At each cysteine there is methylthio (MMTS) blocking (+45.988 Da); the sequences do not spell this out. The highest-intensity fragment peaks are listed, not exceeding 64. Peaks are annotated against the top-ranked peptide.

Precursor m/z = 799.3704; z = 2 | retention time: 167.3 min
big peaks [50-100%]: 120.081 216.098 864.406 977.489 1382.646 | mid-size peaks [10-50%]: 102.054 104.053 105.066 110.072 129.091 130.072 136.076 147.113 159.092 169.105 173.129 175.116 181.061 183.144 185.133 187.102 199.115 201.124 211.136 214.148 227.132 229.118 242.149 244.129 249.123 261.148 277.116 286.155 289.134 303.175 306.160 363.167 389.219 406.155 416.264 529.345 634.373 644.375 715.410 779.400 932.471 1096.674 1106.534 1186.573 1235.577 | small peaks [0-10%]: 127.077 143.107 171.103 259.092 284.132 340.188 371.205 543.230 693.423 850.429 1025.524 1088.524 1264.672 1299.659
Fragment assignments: y2 303.175, y3 416.264, y4 529.345, y5 644.375, y6 715.410, y7 864.406, y8 977.489, y9 1106.534, y10 1235.577, y11 1382.646, b2 216.098, b3 363.167, y2-NH3 286.155, y9-H2O 1088.524, DL-CO internal 201.124, DL internal 229.118, LQ internal 242.149, FE-CO internal 249.123, EE internal 259.092, FE internal 277.116, imm E 102.054, imm F 120.081
Best candidate: SQFEELCADLLQR - 99%
Modifications: only the fixed ones | Formula: C67H108N18O23S2 | Error: -0.9 ppm | Cleavages seen: 10 of 12 | From protein: Heat shock protein 105 kDa (HSPH1, A0A8V0XZA9) | Precursor neutral mass: 1596.726 Da

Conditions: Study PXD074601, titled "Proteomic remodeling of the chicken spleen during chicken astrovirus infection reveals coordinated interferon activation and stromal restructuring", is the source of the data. The sample was sourced from Gallus gallus. The peptides result from digestion with trypsin. The mass spectrometer used for acquisition was Q Exactive.